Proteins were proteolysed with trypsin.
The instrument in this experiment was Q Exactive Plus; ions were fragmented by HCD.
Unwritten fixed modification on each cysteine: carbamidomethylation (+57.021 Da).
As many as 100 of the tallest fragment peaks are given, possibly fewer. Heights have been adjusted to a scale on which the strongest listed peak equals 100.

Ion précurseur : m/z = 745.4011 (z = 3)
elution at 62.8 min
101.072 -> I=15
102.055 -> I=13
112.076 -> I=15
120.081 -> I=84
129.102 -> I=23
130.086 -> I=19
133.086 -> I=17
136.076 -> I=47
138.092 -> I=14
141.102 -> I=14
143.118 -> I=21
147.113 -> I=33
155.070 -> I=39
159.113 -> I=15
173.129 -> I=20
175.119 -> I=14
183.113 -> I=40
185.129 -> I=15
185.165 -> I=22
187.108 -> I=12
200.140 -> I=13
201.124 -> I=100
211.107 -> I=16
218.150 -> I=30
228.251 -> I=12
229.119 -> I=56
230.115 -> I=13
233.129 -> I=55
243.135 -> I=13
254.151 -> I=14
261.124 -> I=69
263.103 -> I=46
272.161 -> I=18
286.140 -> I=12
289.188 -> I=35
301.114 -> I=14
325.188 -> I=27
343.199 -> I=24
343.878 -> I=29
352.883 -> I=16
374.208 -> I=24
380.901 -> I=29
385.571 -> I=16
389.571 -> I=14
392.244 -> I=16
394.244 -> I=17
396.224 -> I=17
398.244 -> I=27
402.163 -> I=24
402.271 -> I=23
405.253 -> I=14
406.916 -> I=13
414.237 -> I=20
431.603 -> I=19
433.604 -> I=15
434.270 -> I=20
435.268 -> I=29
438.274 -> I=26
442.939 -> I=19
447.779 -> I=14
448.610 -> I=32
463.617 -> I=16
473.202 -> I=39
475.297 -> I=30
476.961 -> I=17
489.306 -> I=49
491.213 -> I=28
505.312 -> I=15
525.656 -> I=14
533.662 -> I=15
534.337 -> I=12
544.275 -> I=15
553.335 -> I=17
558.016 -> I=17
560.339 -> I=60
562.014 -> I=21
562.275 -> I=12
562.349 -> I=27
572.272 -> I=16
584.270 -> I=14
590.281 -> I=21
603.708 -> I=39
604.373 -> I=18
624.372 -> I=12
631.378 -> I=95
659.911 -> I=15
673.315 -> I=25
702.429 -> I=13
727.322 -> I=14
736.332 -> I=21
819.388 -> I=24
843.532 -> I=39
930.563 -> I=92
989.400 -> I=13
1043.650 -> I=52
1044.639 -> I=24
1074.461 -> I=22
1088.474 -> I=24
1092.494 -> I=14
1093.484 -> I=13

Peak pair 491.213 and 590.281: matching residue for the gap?
The step is 99.068; valine (V) has residue mass 99.068 and matches it.

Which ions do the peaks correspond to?
ion	m/z
a1	102.055
imm F	120.081
y1-H2O	129.102
y1-NH3	130.086
y1	147.113
y2-H2O	200.140
a2	201.124
b2-H2O	211.107
y2	218.150
b2	229.119
int(TGA)	230.115
y3-NH3	272.161
y3	289.188
int(GAGD)	301.114
int(LAAS)	343.199
y4	402.271
b4-H2O	473.202
y5	489.306
b4	491.213
y6	560.339
b5-H2O	572.272
b5	590.281
y7	631.378
b6-H2O	673.315
b8	819.388
y9	843.532
y10	930.563
y11	1043.650
b11	1092.494

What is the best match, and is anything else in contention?
1) EVFDVTGAGDTVISVLAASLAAK - 99%

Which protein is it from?
Bifunctional protein HldE (hldE, A0A177M936, Methylomonas methanica), residues 253 to 275 (other genes whose proteins hold it: 1).

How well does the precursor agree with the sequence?
Against the calculated m/z of 745.4020, the error is -1.2 ppm.